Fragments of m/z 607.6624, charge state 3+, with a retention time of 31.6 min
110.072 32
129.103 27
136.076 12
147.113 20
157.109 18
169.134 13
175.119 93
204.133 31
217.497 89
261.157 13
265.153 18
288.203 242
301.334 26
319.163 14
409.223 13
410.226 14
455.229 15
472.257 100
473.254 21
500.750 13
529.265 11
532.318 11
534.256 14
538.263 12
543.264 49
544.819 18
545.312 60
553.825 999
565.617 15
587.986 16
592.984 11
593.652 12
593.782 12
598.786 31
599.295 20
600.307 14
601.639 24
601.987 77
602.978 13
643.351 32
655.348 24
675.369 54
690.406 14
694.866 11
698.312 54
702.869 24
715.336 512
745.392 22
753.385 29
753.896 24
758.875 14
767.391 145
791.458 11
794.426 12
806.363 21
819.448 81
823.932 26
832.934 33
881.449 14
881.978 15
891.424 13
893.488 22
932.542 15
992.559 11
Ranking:
* RSLDQDPVVRTHEIR (prob. 99%)
Mods: none
Chemical formula: C76H129N27O25
Calculated monoisotopic mass: 1819.9653 Da
Matched intensity: 72%
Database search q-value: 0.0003
Source protein: Heat shock protein 105 kDa (Hsph1, Q61699)
Taxon: Mus musculus
Residues the ladder does not order: S2-D4, P7-R10, T11-H12
Assignments:
H immonium 110.07
y1-18 157.11
y1 175.12
y2 288.20
b4-17 455.23
y9-18(2+) 544.82
y9-17(2+) 545.31
y9(2+) 553.83
b5 600.31
precursor-17(3+) 601.99
y5 655.35
y11(2+) 675.37
internal PVVRTH 690.41
b6-17 698.31
b12(2+) 702.87
b6 715.34
b13-17(2+) 758.88
b13(2+) 767.39
y6-17 794.43
b14(2+) 823.93
y14(2+) 832.93
y7-17 893.49
y8-17 992.56

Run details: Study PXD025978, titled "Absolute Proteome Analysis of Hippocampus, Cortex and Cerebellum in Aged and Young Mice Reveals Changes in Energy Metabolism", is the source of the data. The biological material was derived from Mus musculus. enzyme=trypsin. For these measurements the instrument was Q Exactive HF and fragmentation was done by HCD.